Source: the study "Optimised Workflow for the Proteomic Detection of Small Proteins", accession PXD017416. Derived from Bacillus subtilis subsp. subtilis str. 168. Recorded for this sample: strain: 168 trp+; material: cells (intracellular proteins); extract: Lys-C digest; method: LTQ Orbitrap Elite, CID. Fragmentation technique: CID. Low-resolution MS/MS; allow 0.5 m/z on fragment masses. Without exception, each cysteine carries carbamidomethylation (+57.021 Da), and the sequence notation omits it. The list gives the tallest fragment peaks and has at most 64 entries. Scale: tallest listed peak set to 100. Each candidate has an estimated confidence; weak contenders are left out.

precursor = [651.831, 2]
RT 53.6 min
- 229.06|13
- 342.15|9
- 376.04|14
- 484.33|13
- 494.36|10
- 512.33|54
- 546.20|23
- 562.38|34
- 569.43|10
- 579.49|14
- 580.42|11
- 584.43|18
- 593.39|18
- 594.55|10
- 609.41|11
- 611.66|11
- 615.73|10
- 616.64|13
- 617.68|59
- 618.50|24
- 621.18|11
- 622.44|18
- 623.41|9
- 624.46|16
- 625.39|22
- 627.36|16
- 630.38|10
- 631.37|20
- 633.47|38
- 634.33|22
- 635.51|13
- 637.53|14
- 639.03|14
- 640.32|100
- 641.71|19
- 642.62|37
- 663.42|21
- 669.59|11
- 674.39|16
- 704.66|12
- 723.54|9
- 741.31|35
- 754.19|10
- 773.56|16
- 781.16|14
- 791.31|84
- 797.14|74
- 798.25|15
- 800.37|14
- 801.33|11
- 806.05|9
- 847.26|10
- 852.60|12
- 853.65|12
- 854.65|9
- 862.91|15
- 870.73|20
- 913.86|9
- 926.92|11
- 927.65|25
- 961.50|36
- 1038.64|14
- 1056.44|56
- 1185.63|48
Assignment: VLEGLGATWEEV (prob. 99%)
PTMs: none; Calculated mass: 1301.6503 Da; Intensity explained: 47%; Protein: Glutamyl-tRNA(Gln) amidotransferase subunit A (gatA, O06491); Protein's organism: Bacillus subtilis; Observed mass: 1301.647 Da; Specificity: one end was not made by the enzyme
Peak labels: 376.04 y3+, 562.38 y4+, 663.42 y5+, 791.31 y7+, 961.50 y9+, 342.15 b3+, 512.33 b5+, 569.43 b6+, 640.32 b7+, 741.31 b8+, 927.65 b9+, 1056.44 b10+, 1185.63 b11+, 229.06 y2-H2O+, 494.36 b5-H2O+, 622.44 b7-H2O+, 723.54 b8-H2O+, 1038.64 b10-H2O+, 484.33 a5+, 642.62 precursor-H2O++, 623.41 b7-H2O+ isotope